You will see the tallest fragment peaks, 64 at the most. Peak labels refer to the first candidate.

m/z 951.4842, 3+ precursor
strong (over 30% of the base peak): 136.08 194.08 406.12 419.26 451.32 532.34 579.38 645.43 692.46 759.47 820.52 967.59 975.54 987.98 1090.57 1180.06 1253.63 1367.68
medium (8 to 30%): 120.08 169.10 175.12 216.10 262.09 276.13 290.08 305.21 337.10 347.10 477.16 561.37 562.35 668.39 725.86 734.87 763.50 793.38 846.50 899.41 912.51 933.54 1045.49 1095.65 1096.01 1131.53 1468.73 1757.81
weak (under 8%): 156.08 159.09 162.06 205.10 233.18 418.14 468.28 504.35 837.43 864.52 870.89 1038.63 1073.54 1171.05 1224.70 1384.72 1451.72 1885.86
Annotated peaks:
120.08 immonium F
136.08 immonium Y
205.10 internal-FG
216.10 internal-NT
262.09 internal-TC[Carbamidomethyl]
276.13 internal-GAF
290.08 internal-C[Carbamidomethyl]E
305.21 cleaved tag
347.10 internal-C[Carbamidomethyl]EG
418.14 internal-C[Carbamidomethyl]EGA
419.26 b1
451.32 y1
504.35 a2
532.34 b2
561.37 y2-H2O
562.35 y2-NH3
579.38 y2
645.43 b3
692.46 y3
759.47 b4
763.50 y4
820.52 y5
846.50 b5
967.59 y6
975.54 b6
1038.63 y7
1073.54 b7-NH3
1090.57 b7
1095.65 y8
1096.01 y17-NH3²⁺
1224.70 y9
1253.63 b8
1367.68 b9
1384.72 y10
1468.73 b10
1757.81 b12
1885.86 b14
Peptide call: [TMTpro]-NLLNSEDYNTC[Carbamidomethyl]EGAFGALQK[TMTpro] [secure]
Mods: a TMTpro tag on the N-terminus, carbamidomethylation on C11 and a TMTpro tag on K20; Calculated monoisotopic mass: 2851.4308 Da; Mass error: +0.0 ppm; Intensity explained: 71%; Cleavages seen: 19 of 19; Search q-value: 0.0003; Species: Mus musculus; Termini: one end was not made by the enzyme

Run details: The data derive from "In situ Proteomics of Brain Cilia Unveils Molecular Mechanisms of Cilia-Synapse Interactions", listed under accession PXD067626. Source species: Mus musculus. Protein cleavage by trypsin. Method used for fragmentation: HCD.